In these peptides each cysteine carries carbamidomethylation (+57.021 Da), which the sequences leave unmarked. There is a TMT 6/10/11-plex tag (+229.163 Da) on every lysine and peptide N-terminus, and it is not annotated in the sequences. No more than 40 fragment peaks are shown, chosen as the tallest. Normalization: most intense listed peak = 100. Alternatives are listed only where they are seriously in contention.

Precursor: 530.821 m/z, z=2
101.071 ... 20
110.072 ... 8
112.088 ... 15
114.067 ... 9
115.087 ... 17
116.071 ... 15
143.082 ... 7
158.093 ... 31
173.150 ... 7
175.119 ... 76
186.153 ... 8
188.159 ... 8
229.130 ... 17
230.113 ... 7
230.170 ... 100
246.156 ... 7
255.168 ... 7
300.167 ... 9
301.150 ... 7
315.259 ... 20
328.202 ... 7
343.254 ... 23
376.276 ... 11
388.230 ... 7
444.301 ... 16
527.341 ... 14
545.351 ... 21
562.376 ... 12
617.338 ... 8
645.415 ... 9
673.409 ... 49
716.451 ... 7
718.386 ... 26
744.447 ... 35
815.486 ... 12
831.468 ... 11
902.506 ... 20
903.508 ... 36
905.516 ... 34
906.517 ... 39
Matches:
1. LTTQAAAR, very high, 99%
PTMs: only the fixed ones
Molecular formula: C42[13C]4H82N13[15N]O14
Calculated monoisotopic mass: 1059.6239 Da
Bonds covered: 7 of 7
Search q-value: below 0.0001
Organism: Mus musculus
Order not shown by the fragments: none
Peak identities: 230.17 whole tag, 175.12 y(1), 673.41 b(4), 744.45 b(5), 158.09 y(1)-NH3, 718.39 y(7), 343.25 b(1), 545.35 b(3), 315.26 a(1), 101.07 immonium Q, 115.09 int. AA-CO, 229.13 y(2)-NH3, 444.30 b(2), 112.09 immonium R-NH3, 527.34 b(3)-H2O, 815.49 b(6), 300.17 y(3)-NH3, 645.42 a(4), 617.34 y(6), 230.11 int. TQ, 143.08 int. AA, 388.23 y(4), 301.15 int. TQA, 716.45 a(5), 246.16 y(2)

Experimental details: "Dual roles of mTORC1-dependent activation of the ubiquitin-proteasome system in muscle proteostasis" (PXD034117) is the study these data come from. organism=Mus musculus. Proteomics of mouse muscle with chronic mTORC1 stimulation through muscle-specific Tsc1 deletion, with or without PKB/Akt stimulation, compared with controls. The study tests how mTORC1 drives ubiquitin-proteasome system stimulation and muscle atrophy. Conditions of this sample: material: skeletal muscle. Protein cleavage by trypsin. Tandem mass spectra were obtained on Q Exactive HF.